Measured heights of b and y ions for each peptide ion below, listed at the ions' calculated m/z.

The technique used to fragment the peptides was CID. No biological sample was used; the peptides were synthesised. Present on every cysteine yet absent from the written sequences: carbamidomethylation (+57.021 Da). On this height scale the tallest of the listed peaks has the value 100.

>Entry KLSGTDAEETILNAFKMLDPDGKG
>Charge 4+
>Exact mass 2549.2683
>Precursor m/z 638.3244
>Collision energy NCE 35
m/z 204.134 intensiteit 1 "y2"
m/z 237.121 intensiteit 6 "y5 2+"
m/z 242.186 intensiteit 1 "b2"
m/z 244.147 intensiteit 1 "b5 2+"
m/z 261.156 intensiteit 4 "y3"
m/z 301.661 intensiteit 1 "b6 2+"
m/z 329.218 intensiteit 1 "b3"
m/z 337.179 intensiteit 2 "b7 2+"
m/z 351.177 intensiteit 1 "y7 2+"
m/z 376.183 intensiteit 2 "y4"
m/z 386.240 intensiteit 1 "b4"
m/z 393.534 intensiteit 1 "y11 3+"
m/z 401.701 intensiteit 3 "b8 2+"
m/z 416.697 intensiteit 2 "y8 2+"
m/z 431.548 intensiteit 1 "y12 3+"
m/z 466.222 intensiteit 7 "b9 2+"
m/z 469.243 intensiteit 4 "y13 3+"
m/z 473.235 intensiteit 46 "y5"
m/z 480.745 intensiteit 3 "y9 2+"
m/z 487.287 intensiteit 2 "b5"
m/z 506.938 intensiteit 4 "y14 3+"
m/z 516.746 intensiteit 13 "b10 2+"
m/z 540.620 intensiteit 5 "y15 3+"
m/z 554.279 intensiteit 13 "y10 2+"
m/z 573.637 intensiteit 41 "b16 3+"
m/z 583.634 intensiteit 4 "y16 3+"
m/z 588.262 intensiteit 43 "y6"
m/z 589.797 intensiteit 18 "y11 2+"
m/z 602.314 intensiteit 8 "b6"
m/z 617.317 intensiteit 8 "b17 3+"
m/z 626.649 intensiteit 4 "y17 3+"
m/z 629.830 intensiteit 2 "b12 2+"
m/z 646.819 intensiteit 30 "y12 2+"
m/z 650.328 intensiteit 1 "y18 3+"
m/z 655.012 intensiteit 14 "b18 3+"
m/z 673.352 intensiteit 7 "b7"
m/z 686.851 intensiteit 8 "b13 2+"
m/z 688.670 intensiteit 5 "y19 3+"
m/z 701.346 intensiteit 7 "y7"
m/z 703.361 intensiteit 100 "y13 2+"
m/z 722.353 intensiteit 13 "y20 3+"
m/z 722.370 intensiteit 13 "b14 2+"
m/z 725.705 intensiteit 1 "b20 3+"
m/z 741.360 intensiteit 1 "y21 3+"
m/z 759.903 intensiteit 22 "y14 2+"
m/z 770.370 intensiteit 4 "y22 3+"
m/z 795.904 intensiteit 10 "b15 2+"
m/z 802.394 intensiteit 16 "b8"
m/z 808.065 intensiteit 4 "y23 3+"
m/z 810.427 intensiteit 27 "y15 2+"
m/z 832.387 intensiteit 7 "y8"
m/z 859.952 intensiteit 37 "b16 2+"
m/z 874.948 intensiteit 18 "y16 2+"
m/z 925.472 intensiteit 91 "b17 2+"
m/z 931.437 intensiteit 6 "b9"
m/z 939.469 intensiteit 3 "y17 2+"
m/z 960.482 intensiteit 1 "y9"
m/z 982.014 intensiteit 10 "b18 2+"
m/z 1032.484 intensiteit 7 "b10"
m/z 1032.501 intensiteit 7 "y19 2+"
m/z 1039.527 intensiteit 16 "b19 2+"
m/z 1107.550 intensiteit 1 "y10"
m/z 1111.536 intensiteit 1 "y21 2+"
m/z 1145.567 intensiteit 4 "b21 2+"
m/z 1145.568 intensiteit 4 "b11"
m/z 1178.587 intensiteit 1 "y11"
m/z 1211.594 intensiteit 1 "y23 2+"
m/z 1258.652 intensiteit 1 "b12"
m/z 1292.630 intensiteit 1 "y12"
m/z 1405.714 intensiteit 1 "y13"
m/z 1443.733 intensiteit 1 "b14"
m/z 1590.801 intensiteit 1 "b15"
//

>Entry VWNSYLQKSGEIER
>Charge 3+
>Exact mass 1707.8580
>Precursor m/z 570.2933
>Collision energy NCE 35
m/z 175.119 intensiteit 1 "y1"
m/z 209.126 intensiteit 1 "y3 2+"
m/z 273.648 intensiteit 1 "y4 2+"
m/z 286.155 intensiteit 62 "b2"
m/z 302.158 intensiteit 1 "y5 2+"
m/z 304.162 intensiteit 3 "y2"
m/z 345.674 intensiteit 1 "y6 2+"
m/z 400.198 intensiteit 9 "b3"
m/z 409.722 intensiteit 12 "y7 2+"
m/z 417.246 intensiteit 12 "y3"
m/z 473.751 intensiteit 5 "y8 2+"
m/z 487.230 intensiteit 5 "b4"
m/z 510.269 intensiteit 3 "b8 2+"
m/z 530.293 intensiteit 40 "y9 2+"
m/z 546.288 intensiteit 7 "y4"
m/z 553.785 intensiteit 6 "b9 2+"
m/z 582.296 intensiteit 1 "b10 2+"
m/z 603.310 intensiteit 19 "y5"
m/z 611.825 intensiteit 16 "y10 2+"
m/z 646.817 intensiteit 7 "b11 2+"
m/z 650.293 intensiteit 5 "b5"
m/z 655.341 intensiteit 44 "y11 2+"
m/z 690.342 intensiteit 16 "y6"
m/z 763.377 intensiteit 3 "b6"
m/z 767.880 intensiteit 1 "b13 2+"
m/z 805.402 intensiteit 100 "y13 2+"
m/z 818.437 intensiteit 4 "y7"
m/z 891.436 intensiteit 5 "b7"
m/z 946.495 intensiteit 1 "y8"
m/z 1019.531 intensiteit 1 "b8"
m/z 1059.579 intensiteit 1 "y9"
m/z 1106.563 intensiteit 1 "b9"
m/z 1163.584 intensiteit 1 "b10"
m/z 1222.643 intensiteit 1 "y10"
m/z 1292.627 intensiteit 1 "b11"
m/z 1309.675 intensiteit 1 "y11"
//

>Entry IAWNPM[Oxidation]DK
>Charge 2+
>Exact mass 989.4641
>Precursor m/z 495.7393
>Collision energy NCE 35
m/z 147.113 intensiteit 11 "y1"
m/z 185.128 intensiteit 12 "b2"
m/z 262.140 intensiteit 3 "y2"
m/z 371.208 intensiteit 5 "b3"
m/z 403.679 intensiteit 33 "y6 2+"
m/z 409.175 intensiteit 3 "y3"
m/z 485.251 intensiteit 11 "b4"
m/z 506.228 intensiteit 18 "y4"
m/z 582.303 intensiteit 1 "b5"
m/z 620.271 intensiteit 17 "y5"
m/z 729.339 intensiteit 5 "b6"
m/z 806.350 intensiteit 59 "y6"
m/z 844.366 intensiteit 100 "b7"
m/z 877.387 intensiteit 11 "y7"
//

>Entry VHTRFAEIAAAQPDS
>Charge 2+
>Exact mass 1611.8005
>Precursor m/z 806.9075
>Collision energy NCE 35
m/z 237.135 intensiteit 1 "b2"
m/z 318.130 intensiteit 44 "y3"
m/z 338.182 intensiteit 1 "b3"
m/z 421.219 intensiteit 1 "b7 2+"
m/z 446.188 intensiteit 10 "y4"
m/z 477.761 intensiteit 3 "b8 2+"
m/z 494.283 intensiteit 2 "b4"
m/z 513.280 intensiteit 10 "b9 2+"
m/z 517.225 intensiteit 4 "y5"
m/z 548.799 intensiteit 26 "b10 2+"
m/z 584.317 intensiteit 26 "b11 2+"
m/z 588.262 intensiteit 9 "y6"
m/z 638.320 intensiteit 1 "y12 2+"
m/z 641.352 intensiteit 2 "b5"
m/z 648.346 intensiteit 44 "b12 2+"
m/z 659.299 intensiteit 14 "y7"
m/z 696.873 intensiteit 4 "b13 2+"
m/z 712.389 intensiteit 6 "b6"
m/z 754.386 intensiteit 30 "b14 2+"
m/z 757.373 intensiteit 2 "y14 2+"
m/z 772.384 intensiteit 6 "y8"
m/z 841.432 intensiteit 10 "b7"
m/z 901.426 intensiteit 2 "y9"
m/z 954.516 intensiteit 32 "b8"
m/z 972.463 intensiteit 1 "y10"
m/z 1025.553 intensiteit 29 "b9"
m/z 1096.590 intensiteit 25 "b10"
m/z 1119.532 intensiteit 1 "y11"
m/z 1167.627 intensiteit 40 "b11"
m/z 1275.633 intensiteit 1 "y12"
m/z 1295.686 intensiteit 100 "b12"
m/z 1376.680 intensiteit 4 "y13"
m/z 1507.765 intensiteit 1 "b14"
//

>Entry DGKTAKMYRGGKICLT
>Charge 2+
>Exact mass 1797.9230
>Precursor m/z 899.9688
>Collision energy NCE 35
m/z 301.151 intensiteit 1 "b3"
m/z 393.180 intensiteit 1 "y3"
m/z 402.198 intensiteit 1 "b4"
m/z 448.221 intensiteit 1 "b8 2+"
m/z 473.235 intensiteit 4 "b5"
m/z 506.264 intensiteit 1 "y4"
m/z 526.271 intensiteit 1 "b9 2+"
m/z 534.287 intensiteit 1 "y9 2+"
m/z 583.293 intensiteit 4 "b11 2+"
m/z 599.807 intensiteit 1 "y10 2+"
m/z 601.330 intensiteit 3 "b6"
m/z 634.359 intensiteit 2 "y5"
m/z 647.340 intensiteit 5 "b12 2+"
m/z 663.855 intensiteit 1 "y11 2+"
m/z 691.381 intensiteit 1 "y6"
m/z 699.373 intensiteit 2 "y12 2+"
m/z 703.882 intensiteit 4 "b13 2+"
m/z 732.371 intensiteit 3 "b7"
m/z 748.402 intensiteit 7 "y7"
m/z 749.897 intensiteit 8 "y13 2+"
m/z 783.898 intensiteit 15 "b14 2+"
m/z 813.945 intensiteit 3 "y14 2+"
m/z 840.440 intensiteit 68 "b15 2+"
m/z 842.455 intensiteit 100 "y15 2+"
m/z 904.503 intensiteit 1 "y8"
m/z 1051.535 intensiteit 4 "b9"
m/z 1067.567 intensiteit 11 "y9"
m/z 1108.557 intensiteit 1 "b10"
m/z 1165.578 intensiteit 3 "b11"
m/z 1198.607 intensiteit 14 "y10"
m/z 1293.673 intensiteit 6 "b12"
m/z 1326.702 intensiteit 7 "y11"
m/z 1397.739 intensiteit 6 "y12"
m/z 1406.757 intensiteit 5 "b13"
m/z 1498.787 intensiteit 3 "y13"
m/z 1566.788 intensiteit 1 "b14"
m/z 1626.882 intensiteit 1 "y14"
//

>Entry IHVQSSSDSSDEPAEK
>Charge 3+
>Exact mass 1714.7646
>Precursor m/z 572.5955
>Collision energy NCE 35
m/z 174.100 intensiteit 1 "y3 2+"
m/z 239.642 intensiteit 1 "b4 2+"
m/z 251.150 intensiteit 7 "b2"
m/z 276.155 intensiteit 4 "y2"
m/z 283.158 intensiteit 1 "b5 2+"
m/z 287.148 intensiteit 1 "y5 2+"
m/z 326.674 intensiteit 5 "b6 2+"
m/z 344.661 intensiteit 5 "y6 2+"
m/z 347.193 intensiteit 4 "y3"
m/z 350.219 intensiteit 6 "b3"
m/z 370.190 intensiteit 4 "b7 2+"
m/z 388.177 intensiteit 19 "y7 2+"
m/z 444.245 intensiteit 70 "y4"
m/z 478.277 intensiteit 19 "b4"
m/z 489.207 intensiteit 16 "y9 2+"
m/z 532.723 intensiteit 14 "y10 2+"
m/z 565.309 intensiteit 5 "b5"
m/z 573.288 intensiteit 1 "y5"
m/z 576.239 intensiteit 1 "y11 2+"
m/z 619.755 intensiteit 8 "y12 2+"
m/z 636.771 intensiteit 50 "b12 2+"
m/z 652.341 intensiteit 15 "b6"
m/z 683.784 intensiteit 3 "y13 2+"
m/z 685.297 intensiteit 4 "b13 2+"
m/z 688.315 intensiteit 100 "y6"
m/z 720.815 intensiteit 7 "b14 2+"
m/z 733.318 intensiteit 2 "y14 2+"
m/z 739.373 intensiteit 13 "b7"
m/z 775.347 intensiteit 48 "y7"
m/z 785.337 intensiteit 43 "b15 2+"
m/z 854.400 intensiteit 22 "b8"
m/z 862.379 intensiteit 21 "y8"
m/z 941.432 intensiteit 10 "b9"
m/z 977.406 intensiteit 5 "y9"
m/z 1028.464 intensiteit 2 "b10"
m/z 1064.438 intensiteit 3 "y10"
m/z 1143.491 intensiteit 1 "b11"
m/z 1151.470 intensiteit 1 "y11"
m/z 1238.502 intensiteit 1 "y12"
m/z 1272.534 intensiteit 1 "b12"
m/z 1440.624 intensiteit 1 "b14"
//

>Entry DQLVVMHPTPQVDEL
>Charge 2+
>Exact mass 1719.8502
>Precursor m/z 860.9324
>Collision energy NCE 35
m/z 244.093 intensiteit 1 "b2"
m/z 261.145 intensiteit 1 "y2"
m/z 357.177 intensiteit 8 "b3"
m/z 376.171 intensiteit 4 "y3"
m/z 412.210 intensiteit 2 "b7 2+"
m/z 456.245 intensiteit 6 "b4"
m/z 475.240 intensiteit 3 "y4"
m/z 511.260 intensiteit 4 "b9 2+"
m/z 518.259 intensiteit 1 "y9 2+"
m/z 555.314 intensiteit 4 "b5"
m/z 603.298 intensiteit 2 "y5"
m/z 633.313 intensiteit 4 "y11 2+"
m/z 673.350 intensiteit 73 "b12 2+"
m/z 686.354 intensiteit 7 "b6"
m/z 700.351 intensiteit 20 "y6"
m/z 739.390 intensiteit 12 "y13 2+"
m/z 795.385 intensiteit 100 "b14 2+"
m/z 801.399 intensiteit 7 "y7"
m/z 803.419 intensiteit 49 "y14 2+"
m/z 823.413 intensiteit 19 "b7"
m/z 898.452 intensiteit 3 "y8"
m/z 920.466 intensiteit 1 "b8"
m/z 1021.514 intensiteit 23 "b9"
m/z 1035.510 intensiteit 10 "y9"
m/z 1118.566 intensiteit 8 "b10"
m/z 1166.551 intensiteit 7 "y10"
m/z 1246.625 intensiteit 5 "b11"
m/z 1265.620 intensiteit 12 "y11"
m/z 1345.693 intensiteit 22 "b12"
m/z 1364.688 intensiteit 6 "y12"
m/z 1460.720 intensiteit 4 "b13"
m/z 1477.772 intensiteit 2 "y13"
m/z 1589.763 intensiteit 1 "b14"
m/z 1605.830 intensiteit 1 "y14"
//

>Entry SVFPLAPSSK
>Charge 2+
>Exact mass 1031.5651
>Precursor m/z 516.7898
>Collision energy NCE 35
m/z 147.113 intensiteit 1 "y1"
m/z 187.108 intensiteit 8 "b2"
m/z 234.145 intensiteit 1 "y2"
m/z 245.137 intensiteit 1 "y5 2+"
m/z 301.679 intensiteit 1 "y6 2+"
m/z 321.177 intensiteit 1 "y3"
m/z 334.176 intensiteit 18 "b3"
m/z 350.205 intensiteit 13 "y7 2+"
m/z 418.230 intensiteit 5 "y4"
m/z 423.740 intensiteit 100 "y8 2+"
m/z 431.229 intensiteit 1 "b4"
m/z 473.274 intensiteit 1 "y9 2+"
m/z 489.267 intensiteit 3 "y5"
m/z 544.313 intensiteit 1 "b5"
m/z 602.351 intensiteit 2 "y6"
m/z 615.350 intensiteit 4 "b6"
m/z 699.404 intensiteit 48 "y7"
m/z 712.403 intensiteit 1 "b7"
m/z 799.435 intensiteit 1 "b8"
m/z 846.472 intensiteit 19 "y8"
m/z 886.467 intensiteit 1 "b9"
m/z 945.540 intensiteit 1 "y9"
//

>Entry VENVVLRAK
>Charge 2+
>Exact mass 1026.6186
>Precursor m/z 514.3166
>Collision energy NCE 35
m/z 147.113 intensiteit 1 "y1"
m/z 218.150 intensiteit 6 "y2"
m/z 229.118 intensiteit 20 "b2"
m/z 244.171 intensiteit 2 "y4 2+"
m/z 293.705 intensiteit 1 "y5 2+"
m/z 343.161 intensiteit 28 "b3"
m/z 343.240 intensiteit 28 "y6 2+"
m/z 374.251 intensiteit 23 "y3"
m/z 400.261 intensiteit 74 "y7 2+"
m/z 405.745 intensiteit 2 "b7 2+"
m/z 441.264 intensiteit 3 "b8 2+"
m/z 442.230 intensiteit 28 "b4"
m/z 464.782 intensiteit 27 "y8 2+"
m/z 487.335 intensiteit 52 "y4"
m/z 541.298 intensiteit 8 "b5"
m/z 586.404 intensiteit 100 "y5"
m/z 654.382 intensiteit 5 "b6"
m/z 685.472 intensiteit 23 "y6"
m/z 799.515 intensiteit 60 "y7"
m/z 810.483 intensiteit 13 "b7"
m/z 881.520 intensiteit 13 "b8"
m/z 928.557 intensiteit 3 "y8"
//

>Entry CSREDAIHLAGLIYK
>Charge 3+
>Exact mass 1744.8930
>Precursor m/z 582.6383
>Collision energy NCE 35
m/z 212.134 intensiteit 1 "y3 2+"
m/z 248.070 intensiteit 2 "b2"
m/z 267.110 intensiteit 1 "b4 2+"
m/z 297.186 intensiteit 1 "y5 2+"
m/z 310.176 intensiteit 11 "y2"
m/z 360.142 intensiteit 2 "b6 2+"
m/z 389.247 intensiteit 5 "y7 2+"
m/z 416.685 intensiteit 6 "b7 2+"
m/z 423.260 intensiteit 6 "y3"
m/z 457.777 intensiteit 56 "y8 2+"
m/z 485.214 intensiteit 100 "b8 2+"
m/z 514.319 intensiteit 8 "y9 2+"
m/z 533.214 intensiteit 12 "b4"
m/z 536.344 intensiteit 4 "y4"
m/z 541.756 intensiteit 38 "b9 2+"
m/z 549.837 intensiteit 34 "y10 2+"
m/z 577.275 intensiteit 7 "b10 2+"
m/z 593.366 intensiteit 13 "y5"
m/z 605.785 intensiteit 17 "b11 2+"
m/z 607.351 intensiteit 10 "y11 2+"
m/z 648.241 intensiteit 34 "b5"
m/z 662.327 intensiteit 61 "b12 2+"
m/z 664.403 intensiteit 51 "y6"
m/z 671.872 intensiteit 8 "y12 2+"
m/z 718.869 intensiteit 49 "b13 2+"
m/z 719.278 intensiteit 49 "b6"
m/z 749.922 intensiteit 3 "y13 2+"
m/z 777.487 intensiteit 47 "y7"
m/z 793.438 intensiteit 1 "y14 2+"
m/z 800.401 intensiteit 26 "b14 2+"
m/z 832.362 intensiteit 54 "b7"
m/z 914.546 intensiteit 10 "y8"
m/z 969.421 intensiteit 2 "b8"
m/z 1027.630 intensiteit 5 "y9"
m/z 1082.505 intensiteit 1 "b9"
m/z 1098.667 intensiteit 1 "y10"
m/z 1153.542 intensiteit 1 "b10"
m/z 1323.647 intensiteit 1 "b12"
m/z 1342.737 intensiteit 1 "y12"
//

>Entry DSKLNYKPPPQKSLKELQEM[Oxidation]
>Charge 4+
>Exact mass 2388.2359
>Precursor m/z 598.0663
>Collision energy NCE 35
m/z 166.053 intensiteit 1 "y1"
m/z 166.084 intensiteit 1 "b3 2+"
m/z 203.066 intensiteit 1 "b2"
m/z 295.096 intensiteit 6 "y2"
m/z 316.171 intensiteit 1 "b8 3+"
m/z 331.161 intensiteit 2 "b3"
m/z 348.522 intensiteit 1 "b9 3+"
m/z 361.179 intensiteit 1 "b6 2+"
m/z 374.534 intensiteit 1 "y9 3+"
m/z 380.873 intensiteit 1 "b10 3+"
m/z 423.154 intensiteit 3 "y3"
m/z 423.559 intensiteit 3 "b11 3+"
m/z 425.227 intensiteit 4 "b7 2+"
m/z 444.245 intensiteit 5 "b4"
m/z 449.571 intensiteit 1 "y11 3+"
m/z 466.258 intensiteit 2 "b12 3+"
m/z 473.753 intensiteit 4 "b8 2+"
m/z 497.250 intensiteit 5 "y8 2+"
m/z 514.273 intensiteit 29 "y13 3+"
m/z 522.280 intensiteit 4 "b9 2+"
m/z 532.963 intensiteit 3 "b14 3+"
m/z 536.238 intensiteit 3 "y4"
m/z 556.971 intensiteit 7 "y14 3+"
m/z 558.288 intensiteit 6 "b5"
m/z 561.297 intensiteit 5 "y9 2+"
m/z 575.661 intensiteit 8 "b15 3+"
m/z 611.326 intensiteit 1 "y15 3+"
m/z 618.676 intensiteit 5 "b16 3+"
m/z 625.326 intensiteit 2 "y10 2+"
m/z 634.835 intensiteit 5 "b11 2+"
m/z 649.340 intensiteit 3 "y16 3+"
m/z 656.370 intensiteit 16 "b17 3+"
m/z 665.281 intensiteit 4 "y5"
m/z 673.853 intensiteit 6 "y11 2+"
m/z 699.056 intensiteit 66 "b18 3+"
m/z 721.352 intensiteit 17 "b6"
m/z 722.379 intensiteit 20 "y12 2+"
m/z 729.733 intensiteit 14 "y18 3+"
m/z 742.071 intensiteit 82 "b19 3+"
m/z 742.399 intensiteit 82 "b13 2+"
m/z 758.744 intensiteit 4 "y19 3+"
m/z 770.906 intensiteit 100 "y13 2+"
m/z 793.376 intensiteit 7 "y6"
m/z 798.941 intensiteit 1 "b14 2+"
m/z 834.953 intensiteit 2 "y14 2+"
m/z 849.446 intensiteit 11 "b7"
m/z 862.988 intensiteit 2 "b15 2+"
m/z 906.460 intensiteit 5 "y7"
m/z 916.485 intensiteit 1 "y15 2+"
m/z 927.510 intensiteit 1 "b16 2+"
m/z 946.499 intensiteit 1 "b8"
m/z 973.506 intensiteit 1 "y16 2+"
m/z 993.492 intensiteit 11 "y8"
m/z 1030.048 intensiteit 1 "y17 2+"
m/z 1043.552 intensiteit 1 "b9"
m/z 1121.587 intensiteit 2 "y9"
m/z 1140.605 intensiteit 1 "b10"
m/z 1268.663 intensiteit 1 "b11"
m/z 1346.698 intensiteit 1 "y11"
m/z 1443.751 intensiteit 1 "y12"
//